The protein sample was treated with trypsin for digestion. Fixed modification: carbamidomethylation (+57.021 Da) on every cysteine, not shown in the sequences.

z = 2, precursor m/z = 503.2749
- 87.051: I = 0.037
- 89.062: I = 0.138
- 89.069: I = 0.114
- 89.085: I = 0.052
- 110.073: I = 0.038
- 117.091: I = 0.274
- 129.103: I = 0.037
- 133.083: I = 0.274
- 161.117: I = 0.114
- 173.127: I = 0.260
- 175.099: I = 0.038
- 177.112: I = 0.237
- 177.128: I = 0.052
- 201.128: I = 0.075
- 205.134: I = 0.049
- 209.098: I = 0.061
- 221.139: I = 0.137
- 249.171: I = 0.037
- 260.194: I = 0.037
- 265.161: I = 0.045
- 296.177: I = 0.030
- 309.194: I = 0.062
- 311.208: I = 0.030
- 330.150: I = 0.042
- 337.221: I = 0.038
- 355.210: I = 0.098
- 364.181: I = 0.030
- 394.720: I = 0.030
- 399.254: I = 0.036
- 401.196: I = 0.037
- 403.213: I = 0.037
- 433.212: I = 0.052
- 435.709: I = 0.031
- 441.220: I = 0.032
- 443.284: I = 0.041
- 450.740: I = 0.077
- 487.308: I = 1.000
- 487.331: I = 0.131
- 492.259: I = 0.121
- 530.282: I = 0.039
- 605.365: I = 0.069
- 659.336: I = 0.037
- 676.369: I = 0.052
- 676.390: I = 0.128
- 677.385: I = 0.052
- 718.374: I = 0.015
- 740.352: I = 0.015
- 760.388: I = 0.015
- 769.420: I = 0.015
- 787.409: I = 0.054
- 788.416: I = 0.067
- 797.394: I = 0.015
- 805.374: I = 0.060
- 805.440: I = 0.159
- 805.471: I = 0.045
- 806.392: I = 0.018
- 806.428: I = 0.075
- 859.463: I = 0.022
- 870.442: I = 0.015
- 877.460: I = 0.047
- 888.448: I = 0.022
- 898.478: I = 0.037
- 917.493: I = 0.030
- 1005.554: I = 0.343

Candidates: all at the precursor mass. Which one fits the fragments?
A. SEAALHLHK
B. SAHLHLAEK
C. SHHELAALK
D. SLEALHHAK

Answer: D

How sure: confident
Annotation: [(110.07, "Imm-H"), (129.10, "y1-H2O"), (173.13, "a2"), (355.21, "y3"), (401.20, "b4"), (403.21, "y7(2+)"), (492.26, "y4"), (676.39, "y6"), (787.41, "y7-H2O"), (788.42, "b7"), (805.44, "y7"), (1005.55, "p")]